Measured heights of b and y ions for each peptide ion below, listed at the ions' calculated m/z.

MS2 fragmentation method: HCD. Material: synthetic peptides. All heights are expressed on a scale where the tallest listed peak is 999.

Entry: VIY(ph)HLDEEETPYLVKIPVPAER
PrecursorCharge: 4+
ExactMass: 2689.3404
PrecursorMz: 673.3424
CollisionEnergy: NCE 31
MZ: [668.37,472.25,691.41,781.46,909.55,821.36,1008.62,1079.44,1208.49,540.23,826.74,236.63,741.94,950.40,213.16,461.28,593.25,655.27,706.33,806.46,334.69,604.75,642.89,703.80,864.43,175.12,785.33,870.98,935.50,1309.53,411.18,1121.70,1284.77,455.28,475.70,561.36]
relInt: [999,330,280,230,210,100,90,90,90,80,80,70,70,70,60,60,60,60,60,60,50,50,50,50,50,40,40,40,40,40,30,30,30,20,20,20]
ion: ["y6","y4","y12++","y7","y8","b6","y9","b8","b9","b8++","y20+++","y4++","y13++","b7","b2","y12+++","b4","b10++","b5","y14++","y6++","b9++","y11++","b11++","y21+++","y1","b12++","y15++","y16++","b10","b6++","y10","y11","y8++","b7++","y10++"]

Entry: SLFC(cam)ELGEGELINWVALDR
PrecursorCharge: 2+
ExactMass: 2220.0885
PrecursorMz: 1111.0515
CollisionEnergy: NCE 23
MZ: [474.27,290.15,936.41,403.23,573.34,175.12,637.27,750.35,873.46,1235.56,1348.65,759.41,1122.48]
relInt: [999,416,333,250,250,166,166,166,166,166,166,83,83]
ion: ["y4","y2","b8","y3","y5","y1","b5","b6","y7","b11","b12","y6","b10"]

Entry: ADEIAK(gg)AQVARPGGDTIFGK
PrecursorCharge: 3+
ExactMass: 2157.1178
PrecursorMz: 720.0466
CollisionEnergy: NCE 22
MZ: [865.47,708.88,829.95,316.11,922.01,673.36,634.34,429.20,742.37,500.24,609.34,187.07,559.80,891.46,986.53,524.28,813.41,904.47,797.40,941.47,978.00,1040.54,204.13,351.20,147.11]
relInt: [999,509,440,290,230,180,160,150,120,110,110,100,100,90,70,50,50,50,40,40,40,40,30,30,20]
ion: ["y16++","y14++","y15++","b3","y17++","y13++","b11++","b4","b6","b5","y12++","b2","y11++","y9","y18++","y10++","b7","b17++","b15++","b8","b18++","b9","y2","y3","y1"]

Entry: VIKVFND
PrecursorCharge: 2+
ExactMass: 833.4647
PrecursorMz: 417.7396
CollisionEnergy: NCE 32
MZ: [622.32,735.40,248.09,341.25,395.16,134.04,213.16,440.32]
relInt: [999,390,370,240,220,180,150,120]
ion: ["y5","y6","y2","b3","y3","y1","b2","b4"]

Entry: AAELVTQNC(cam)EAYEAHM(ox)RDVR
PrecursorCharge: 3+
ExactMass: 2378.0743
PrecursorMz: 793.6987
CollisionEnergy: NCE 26
MZ: [948.41,997.94,272.12,385.21,897.89,833.86,1054.49,274.19,143.08,484.28,776.84,1119.01,585.32]
relInt: [999,480,288,269,269,250,192,154,135,96,77,58,38]
ion: ["y15++","y16++","b3","b4","y14++","y13++","y17++","y2","b2","b5","y12++","y18++","b6"]

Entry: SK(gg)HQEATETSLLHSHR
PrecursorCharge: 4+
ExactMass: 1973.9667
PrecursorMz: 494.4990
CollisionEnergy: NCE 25
MZ: [590.81,626.33,540.28,536.27,549.27,399.21,362.67,398.19,268.64,467.24,649.35,690.85,607.28,394.21,175.12,823.41,513.24,595.29,795.37,298.15,663.82,754.88,325.18,425.24,448.71,480.58,503.59,526.26,563.76,950.52,312.18]
relInt: [999,569,509,430,300,270,260,260,200,170,160,160,150,130,120,100,90,90,90,80,80,80,60,60,60,60,60,60,60,60,50]
ion: ["y10++","y11++","y9++","y4","y14+++","y3","b5++","b6++","y4++","b3","y5","y12++","b10++","y10+++","y1","y14++","b8++","b4","b6","b4++","b11++","y13++","y5++","y7++","b7++","b12+++","y13+++","b13+++","b9++","y8","y2"]

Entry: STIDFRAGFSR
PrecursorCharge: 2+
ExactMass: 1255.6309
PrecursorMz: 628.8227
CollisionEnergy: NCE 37
MZ: [420.73,537.28,175.12,189.09,466.24,417.20,262.15,478.24,720.37,347.19,995.49,409.22,534.78,585.31,848.43,1082.53,955.47]
relInt: [999,240,210,130,80,50,40,40,40,30,30,20,20,20,20,20,10]
ion: ["y7++","y5","y1","b2","y4","b4","y2","y8++","b6","y6++","b9","y3","y9++","y10++","b8","b10","y8"]

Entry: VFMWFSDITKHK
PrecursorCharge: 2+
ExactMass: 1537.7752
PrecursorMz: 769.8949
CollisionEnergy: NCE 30
MZ: [247.14,975.53,1161.61,828.46,646.83,1292.65,378.18,284.17,720.36,581.31,741.43,513.31,564.26,626.40,412.27,147.11,711.33,488.27]
relInt: [999,759,539,509,370,320,270,230,190,170,130,100,100,100,90,80,70,30]
ion: ["b2","y8","y9","y7","y10++","y10","b3","y2","y11++","y9++","y6","y4","b4","y5","y3","y1","b5","y8++"]

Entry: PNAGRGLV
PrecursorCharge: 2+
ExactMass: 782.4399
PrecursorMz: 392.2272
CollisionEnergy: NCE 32
MZ: [686.39,572.35,212.10,501.31,118.09,553.28,666.37,283.14]
relInt: [999,483,157,135,67,22,22,11]
ion: ["y7","y6","b2","y5","y1","b6","b7","b3"]

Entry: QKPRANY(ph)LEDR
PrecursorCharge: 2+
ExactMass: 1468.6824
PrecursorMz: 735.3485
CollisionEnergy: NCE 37
MZ: [175.12,607.27,290.15,960.38,889.35,419.19,1180.55,532.27,775.30,1295.58,510.31,671.32,581.35,1213.54]
relInt: [999,739,609,290,140,70,70,60,60,60,40,40,30,30]
ion: ["y1","y9++","y2","y7","y6","y3","b9","y4","y5","b10","b4","y10++","b5","y9"]